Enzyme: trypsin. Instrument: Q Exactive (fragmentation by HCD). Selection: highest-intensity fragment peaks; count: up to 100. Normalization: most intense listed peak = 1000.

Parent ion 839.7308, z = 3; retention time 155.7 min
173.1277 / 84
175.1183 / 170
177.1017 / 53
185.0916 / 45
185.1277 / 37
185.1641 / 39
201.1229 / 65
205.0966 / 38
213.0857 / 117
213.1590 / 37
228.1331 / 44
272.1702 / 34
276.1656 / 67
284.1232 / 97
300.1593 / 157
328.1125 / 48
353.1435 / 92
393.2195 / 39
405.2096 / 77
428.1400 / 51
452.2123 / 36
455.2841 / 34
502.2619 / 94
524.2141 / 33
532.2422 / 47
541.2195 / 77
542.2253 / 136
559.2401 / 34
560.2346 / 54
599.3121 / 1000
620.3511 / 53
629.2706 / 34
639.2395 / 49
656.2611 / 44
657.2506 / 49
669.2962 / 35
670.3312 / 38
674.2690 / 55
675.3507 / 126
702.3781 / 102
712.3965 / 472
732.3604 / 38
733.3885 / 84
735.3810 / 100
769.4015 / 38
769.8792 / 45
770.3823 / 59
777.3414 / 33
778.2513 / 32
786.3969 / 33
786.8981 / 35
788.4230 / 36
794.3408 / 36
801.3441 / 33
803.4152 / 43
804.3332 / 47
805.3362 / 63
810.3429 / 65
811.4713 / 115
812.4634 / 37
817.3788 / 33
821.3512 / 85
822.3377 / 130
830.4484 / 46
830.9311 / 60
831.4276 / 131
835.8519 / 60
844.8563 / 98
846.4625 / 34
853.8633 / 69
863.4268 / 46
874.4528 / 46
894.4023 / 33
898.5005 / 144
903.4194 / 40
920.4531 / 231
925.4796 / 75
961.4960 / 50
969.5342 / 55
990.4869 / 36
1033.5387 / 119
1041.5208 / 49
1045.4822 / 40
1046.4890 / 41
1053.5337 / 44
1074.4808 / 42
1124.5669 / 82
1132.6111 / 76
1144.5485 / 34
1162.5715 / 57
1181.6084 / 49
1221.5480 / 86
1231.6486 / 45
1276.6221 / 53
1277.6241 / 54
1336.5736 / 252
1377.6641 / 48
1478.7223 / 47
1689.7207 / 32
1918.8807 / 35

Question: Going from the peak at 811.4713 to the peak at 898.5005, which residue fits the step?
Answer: Difference 87.0292, in line with serine (S) (residue mass 87.0320).

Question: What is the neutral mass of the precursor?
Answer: Computed: 2516.171 Da. Method: (m/z − 1.00728) × 3.

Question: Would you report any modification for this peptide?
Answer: No, none to report.

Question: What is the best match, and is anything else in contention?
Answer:
1) GFSSSTTHPTAFDPDASVLPPETR: near certain, 99%

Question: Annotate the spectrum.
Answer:
m/z 175.1183: y1
m/z 276.1656: y2
m/z 405.2096: y3
m/z 502.2619: y4
m/z 599.3121: y5
m/z 300.1593: y5++
m/z 712.3965: y6
m/z 811.4713: y7
m/z 898.5005: y8
m/z 969.5342: y9
m/z 1181.6084: y11
m/z 205.0966: b2
m/z 805.3362: b8
m/z 1074.4808: b11
m/z 1221.5480: b12
m/z 1336.5736: b13
m/z 810.3429: b16++
m/z 853.8633: b17++
m/z 1918.8807: b19
m/z 801.3441: b16-H2O++
m/z 844.8563: b17-H2O++
m/z 894.4023: b18-H2O++
m/z 177.1017: a2
m/z 1046.4890: a11
m/z 185.0916: internal-DP-CO
m/z 185.1641: internal-VL-CO
m/z 213.0857: internal-DP
m/z 213.1590: internal-VL
m/z 284.1232: internal-PDA
m/z 328.1125: internal-DPD
m/z 532.2422: internal-PTAFD

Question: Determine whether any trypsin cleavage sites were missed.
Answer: No site was missed.

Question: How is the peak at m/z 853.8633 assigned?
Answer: m/z 853.8633 is identified as b17++, representing the first 17 residues (GFSSSTTHPTAFDPDAS), charge 2+.

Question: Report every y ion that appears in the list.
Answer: y1, y2, y3, y4, y5, y6, y7, y8, y9 and y11.

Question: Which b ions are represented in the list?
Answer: b2, b8, b11, b12, b13, b16, b17 and b19.